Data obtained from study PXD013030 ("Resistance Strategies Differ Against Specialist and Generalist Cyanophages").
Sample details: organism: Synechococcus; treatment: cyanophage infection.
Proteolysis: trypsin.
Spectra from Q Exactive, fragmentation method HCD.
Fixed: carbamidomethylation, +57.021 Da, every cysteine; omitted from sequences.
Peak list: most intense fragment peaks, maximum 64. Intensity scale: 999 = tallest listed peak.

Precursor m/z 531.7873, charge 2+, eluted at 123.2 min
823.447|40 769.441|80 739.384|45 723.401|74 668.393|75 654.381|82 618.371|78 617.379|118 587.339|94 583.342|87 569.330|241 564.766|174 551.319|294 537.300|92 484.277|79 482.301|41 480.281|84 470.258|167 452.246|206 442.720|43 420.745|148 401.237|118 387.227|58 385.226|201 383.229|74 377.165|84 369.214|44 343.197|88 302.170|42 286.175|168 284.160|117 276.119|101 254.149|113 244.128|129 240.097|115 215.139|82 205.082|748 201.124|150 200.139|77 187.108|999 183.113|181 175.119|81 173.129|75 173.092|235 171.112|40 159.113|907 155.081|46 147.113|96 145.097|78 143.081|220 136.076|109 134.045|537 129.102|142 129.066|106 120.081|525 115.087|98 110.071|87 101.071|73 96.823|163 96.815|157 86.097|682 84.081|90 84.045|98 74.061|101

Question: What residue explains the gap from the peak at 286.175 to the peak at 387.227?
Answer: A difference of 101.052 is observed; it matches threonine (T), residue mass 101.048.

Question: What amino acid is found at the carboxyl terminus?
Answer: D (aspartate).

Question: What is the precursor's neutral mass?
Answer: 1061.560 Da, obtained as 2 × (m/z − 1.00728).

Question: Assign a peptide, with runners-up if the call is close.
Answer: SVVTTVVTAAD (99%)

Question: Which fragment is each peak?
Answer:
| m/z | ion |
|---|---|
| 74.061 | immonium T |
| 134.045 | y1 |
| 159.113 | a2 |
| 187.108 | b2 |
| 205.082 | y2 |
| 244.128 | internal TAA |
| 276.119 | y3 |
| 284.160 | internal VTT-H2O |
| 286.175 | b3 |
| 302.170 | internal VTT |
| 343.197 | internal VTAA |
| 369.214 | b4-H2O |
| 377.165 | y4 |
| 387.227 | b4 |
| 401.237 | internal VVTT |
| 470.258 | b5-H2O |
| 569.330 | b6-H2O |
| 587.339 | b6 |
| 668.393 | b7-H2O |
| 769.441 | b8-H2O |

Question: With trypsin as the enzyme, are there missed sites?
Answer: Missed sites: 0.

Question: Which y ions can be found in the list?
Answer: y1, y2, y3 and y4.